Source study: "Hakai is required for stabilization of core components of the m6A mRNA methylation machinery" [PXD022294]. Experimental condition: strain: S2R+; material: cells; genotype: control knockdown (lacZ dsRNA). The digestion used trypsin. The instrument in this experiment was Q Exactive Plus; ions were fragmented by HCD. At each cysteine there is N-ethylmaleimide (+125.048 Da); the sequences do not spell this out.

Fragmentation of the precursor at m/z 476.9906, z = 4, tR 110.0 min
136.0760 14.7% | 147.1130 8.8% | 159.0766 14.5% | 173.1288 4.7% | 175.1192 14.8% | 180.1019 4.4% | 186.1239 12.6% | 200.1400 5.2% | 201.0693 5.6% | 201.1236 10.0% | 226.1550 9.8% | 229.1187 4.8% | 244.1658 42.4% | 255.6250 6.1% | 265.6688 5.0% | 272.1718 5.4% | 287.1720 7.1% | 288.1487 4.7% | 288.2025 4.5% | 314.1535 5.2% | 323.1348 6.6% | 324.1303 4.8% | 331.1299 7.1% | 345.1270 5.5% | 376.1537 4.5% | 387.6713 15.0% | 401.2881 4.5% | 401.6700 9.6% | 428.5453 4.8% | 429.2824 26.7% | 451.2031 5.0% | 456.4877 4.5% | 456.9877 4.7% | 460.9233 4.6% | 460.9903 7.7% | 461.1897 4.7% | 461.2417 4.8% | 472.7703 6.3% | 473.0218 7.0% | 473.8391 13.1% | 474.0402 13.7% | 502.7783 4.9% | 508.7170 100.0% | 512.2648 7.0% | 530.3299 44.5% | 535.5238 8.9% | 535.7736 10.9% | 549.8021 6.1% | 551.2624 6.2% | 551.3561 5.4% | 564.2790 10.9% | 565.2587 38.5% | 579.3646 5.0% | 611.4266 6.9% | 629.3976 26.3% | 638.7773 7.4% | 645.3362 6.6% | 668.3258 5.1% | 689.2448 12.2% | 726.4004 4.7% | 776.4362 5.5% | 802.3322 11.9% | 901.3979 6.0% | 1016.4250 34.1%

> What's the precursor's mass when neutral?
Applying (m/z − 1.00728) × 4 yields 1903.933 Da.

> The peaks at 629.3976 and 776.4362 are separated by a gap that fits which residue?
Gap of 147.0386 observed, consistent with residue mass 147.0354 for methionine (M) with oxidation.

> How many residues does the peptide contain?
Residues: 16.

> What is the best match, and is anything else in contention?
{"DAHHCLVDLM[Oxidation]VTGKPK": 0.99}

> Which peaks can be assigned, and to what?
{"y1": 147.1130, "a2": 159.0766, "int. VT-CO": 173.1288, "int. GK": 186.1239, "int. VT": 201.1236, "y2-H2O": 226.1550, "int. DL": 229.1187, "y2": 244.1658, "y5^2": 265.6688, "int. TGK": 287.1720, "b3": 324.1303, "b5^2": 345.1270, "int. DLM[Oxidation]": 376.1537, "b6^2": 401.6700, "y4": 429.2824, "b7^2": 451.2031, "p-CH4SO^4": 460.9903, "b4": 461.1897, "int. LM[Oxidation]VT": 461.2417, "y9^2": 502.7783, "b8^2": 508.7170, "y5": 530.3299, "b9^2": 565.2587, "y6": 629.3976, "b10^2": 638.7773, "b5": 689.2448, "y7": 776.4362, "b6": 802.3322, "b7": 901.3979, "b8": 1016.4250}

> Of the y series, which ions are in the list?
y1, y2, y4, y5, y6, y7 and y9.